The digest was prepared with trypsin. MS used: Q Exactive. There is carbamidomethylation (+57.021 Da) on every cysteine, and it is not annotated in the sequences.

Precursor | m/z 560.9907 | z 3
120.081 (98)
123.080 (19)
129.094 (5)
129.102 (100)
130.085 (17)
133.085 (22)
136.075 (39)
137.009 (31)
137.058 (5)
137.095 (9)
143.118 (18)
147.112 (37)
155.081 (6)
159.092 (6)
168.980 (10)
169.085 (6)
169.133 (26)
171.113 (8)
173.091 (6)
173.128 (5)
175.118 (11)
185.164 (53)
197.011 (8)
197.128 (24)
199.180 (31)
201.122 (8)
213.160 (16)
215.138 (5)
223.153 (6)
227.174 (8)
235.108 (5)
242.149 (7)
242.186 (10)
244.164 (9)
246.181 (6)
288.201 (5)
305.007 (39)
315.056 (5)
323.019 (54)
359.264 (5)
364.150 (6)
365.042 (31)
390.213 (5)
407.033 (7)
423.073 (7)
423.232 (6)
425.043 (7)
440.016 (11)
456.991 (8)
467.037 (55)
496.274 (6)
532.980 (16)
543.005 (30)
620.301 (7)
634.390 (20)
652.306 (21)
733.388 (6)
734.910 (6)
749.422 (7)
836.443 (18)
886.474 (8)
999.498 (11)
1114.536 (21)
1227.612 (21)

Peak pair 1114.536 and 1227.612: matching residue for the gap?
The gap equals 113.076 and corresponds to leucine or isoleucine (L/I), which has a residue mass of 113.084.

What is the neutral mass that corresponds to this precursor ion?
M = (m/z − 1.00728) × 3 = 1679.950 Da.

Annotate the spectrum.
{"147.112": "y1 +K", "246.181": "y2 +V", "359.264": "y3 +I", "244.164": "y4(2+) +Q", "634.390": "y5 +F", "749.422": "y6 +D", "836.443": "y7 +S", "999.498": "y8 +Y", "1114.536": "y9 +D", "1227.612": "y10 +L", "734.910": "y12(2+) +LK", "213.160": "b2 +VI", "129.102": "y1-18", "130.085": "y1-17", "185.164": "a2", "120.081": "imm. F", "136.075": "imm. Y"}

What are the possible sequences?
VILKLDYSDFQIVK
Confidence in the match: very strong, 99%

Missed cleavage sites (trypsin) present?
The count is 1, after K4.

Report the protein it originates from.
acylphosphatase (LOC697471, F7DGK4, Macaca mulatta), residues 86 to 99 (shared; other genes: 3).